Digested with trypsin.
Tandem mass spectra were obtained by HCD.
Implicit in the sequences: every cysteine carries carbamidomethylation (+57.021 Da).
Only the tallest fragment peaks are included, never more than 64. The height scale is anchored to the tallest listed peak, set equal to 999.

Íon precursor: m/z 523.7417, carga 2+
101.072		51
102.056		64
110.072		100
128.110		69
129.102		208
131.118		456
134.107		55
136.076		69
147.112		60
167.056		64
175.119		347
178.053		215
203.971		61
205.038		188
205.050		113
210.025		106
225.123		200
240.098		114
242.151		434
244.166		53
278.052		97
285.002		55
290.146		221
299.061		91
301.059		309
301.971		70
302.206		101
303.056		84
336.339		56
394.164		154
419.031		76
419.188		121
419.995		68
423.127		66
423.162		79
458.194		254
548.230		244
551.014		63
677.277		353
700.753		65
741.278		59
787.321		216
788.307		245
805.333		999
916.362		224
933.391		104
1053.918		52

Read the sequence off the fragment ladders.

Precursor at m/z 523.7417 and 2+, hence neutral mass 1045.469 Da.

y series (read from the C-terminus; start 19.018, water plus a proton):
y1 175.119: +156.101 = R
y2 290.146: +115.027 = D
y3 419.188: +129.042 = E
y4 548.230: +129.042 = E
y5 677.277: +129.047 = E
y6 805.333: +128.056 = Q
y7 933.391: +128.058 = Q
From the last y ion to the intact peptide (MH+): 113.09 = L/I

The spectrum is assigned to LQQEEEDR, calculated mass 1045.468 Da. Caveat: nothing in these steps tells L from I.

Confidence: 99%
Ion assignments:
101.07	immonium Q
102.06	immonium E
175.12	y1
225.12	b2-NH3
242.15	b2
290.15	y2
394.16	y6-H2O 2+
419.19	y3
458.19	y7-H2O 2+
548.23	y4
677.28	y5
787.32	y6-H2O
788.31	y6-NH3
805.33	y6
916.36	y7-NH3
933.39	y7